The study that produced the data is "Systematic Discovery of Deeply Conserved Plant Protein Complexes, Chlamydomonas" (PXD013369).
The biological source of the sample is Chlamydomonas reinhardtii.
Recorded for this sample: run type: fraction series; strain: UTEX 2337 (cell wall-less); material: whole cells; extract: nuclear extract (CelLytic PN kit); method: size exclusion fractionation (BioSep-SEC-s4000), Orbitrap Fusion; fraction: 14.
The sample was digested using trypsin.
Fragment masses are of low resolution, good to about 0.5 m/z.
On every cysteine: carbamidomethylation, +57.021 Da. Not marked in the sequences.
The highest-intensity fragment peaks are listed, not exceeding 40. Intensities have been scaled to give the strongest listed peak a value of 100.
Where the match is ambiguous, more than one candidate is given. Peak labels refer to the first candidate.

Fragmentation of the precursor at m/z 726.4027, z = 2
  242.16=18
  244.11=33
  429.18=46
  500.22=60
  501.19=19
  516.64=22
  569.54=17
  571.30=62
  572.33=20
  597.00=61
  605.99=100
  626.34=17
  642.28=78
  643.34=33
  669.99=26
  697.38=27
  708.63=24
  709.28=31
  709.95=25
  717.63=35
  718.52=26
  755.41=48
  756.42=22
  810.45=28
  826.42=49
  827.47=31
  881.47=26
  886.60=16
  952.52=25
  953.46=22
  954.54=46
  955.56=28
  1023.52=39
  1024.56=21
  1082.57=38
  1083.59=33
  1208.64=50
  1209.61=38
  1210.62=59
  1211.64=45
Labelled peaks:
  244.11 y2 +PK
  429.18 y4 +GQ
  500.22 y5 +A
  571.30 y6 +A
  642.28 y7 +A
  755.41 y8 +L
  826.42 y9 +A
  954.54 y10 +Q
  1082.57 y11 +Q
  1210.62 y12 +Q
  605.99 y12 2+
  669.99 y13 2+ +Q
  242.16 b2 +LQ
  626.34 b5 +QQQ
  697.38 b6 +A
  810.45 b7 +L
  881.47 b8 +A
  952.52 b9 +A
  1023.52 b10 +A
  1208.64 b12 +GQ
  717.63 precursor-H2O 2+
  501.19 y5 iso1
  572.33 y6 iso1
  643.34 y7 iso1
  756.42 y8 iso1
  827.47 y9 iso1
  955.56 y10 iso1
  1024.56 b10 iso1
  1083.59 y11 iso1
  1209.61 b12 iso1
  1211.64 y12 iso1
Peptide matches: {"LQQQQALAAAGQPK": "99%"}
PTMs: none; Elemental formula: C62H106N20O20; Intensity explained: 83%; Bond coverage: 11 of 13; Measured neutral mass: 1450.791 Da; Residues whose order the peaks leave open: G11-Q12, P13-K14